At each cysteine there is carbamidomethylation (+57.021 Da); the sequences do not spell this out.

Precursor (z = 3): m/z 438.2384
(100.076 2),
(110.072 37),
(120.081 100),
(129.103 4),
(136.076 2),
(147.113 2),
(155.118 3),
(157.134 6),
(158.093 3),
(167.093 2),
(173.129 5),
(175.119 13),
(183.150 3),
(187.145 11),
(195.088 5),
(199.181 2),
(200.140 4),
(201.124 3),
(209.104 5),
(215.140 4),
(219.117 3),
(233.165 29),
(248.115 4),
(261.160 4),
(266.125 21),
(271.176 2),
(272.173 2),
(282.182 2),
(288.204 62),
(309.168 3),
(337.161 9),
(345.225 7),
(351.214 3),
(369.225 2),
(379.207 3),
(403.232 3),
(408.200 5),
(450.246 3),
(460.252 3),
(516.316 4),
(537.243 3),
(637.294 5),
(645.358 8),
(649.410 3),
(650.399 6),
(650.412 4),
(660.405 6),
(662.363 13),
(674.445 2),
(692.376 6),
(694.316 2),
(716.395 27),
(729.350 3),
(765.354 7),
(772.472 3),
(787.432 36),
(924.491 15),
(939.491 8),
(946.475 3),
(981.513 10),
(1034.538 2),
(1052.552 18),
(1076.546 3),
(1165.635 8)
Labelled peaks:
110.072 → immonium H
120.081 → immonium F
158.093 → y1-NH3
167.093 → internal GH-CO
175.119 → y1
195.088 → internal GH
209.104 → internal HA
233.165 → a2
261.160 → b2
266.125 → internal AGH
271.176 → y2-NH3
288.204 → y2
337.161 → internal AGHA
379.207 → internal LAGH
403.232 → y3
516.316 → y4
645.358 → y5
716.395 → y6
787.432 → y7
924.491 → y8
981.513 → y9
1034.538 → y10-H2O
1052.552 → y10
1165.635 → y11
Potential peptides: {"FLAGHAAELDLR": "firm, 99%"}
Modifications: none
Elemental formula: C59H93N17O17
Monoisotopic mass: 1311.6935 Da
Intensity explained: 72%
Backbone bonds with an ion: 11 of 11
Observed mass: 1311.693 Da

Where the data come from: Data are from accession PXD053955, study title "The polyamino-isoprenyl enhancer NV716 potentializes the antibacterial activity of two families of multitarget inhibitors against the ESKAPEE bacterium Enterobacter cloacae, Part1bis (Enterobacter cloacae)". The sample material stems from Enterobacter cloacae. Protein digestion was performed with trypsin. The peptides were measured on Q Exactive Plus. Where isotope peaks gave a fragment's charge, it was converted to its singly charged m/z.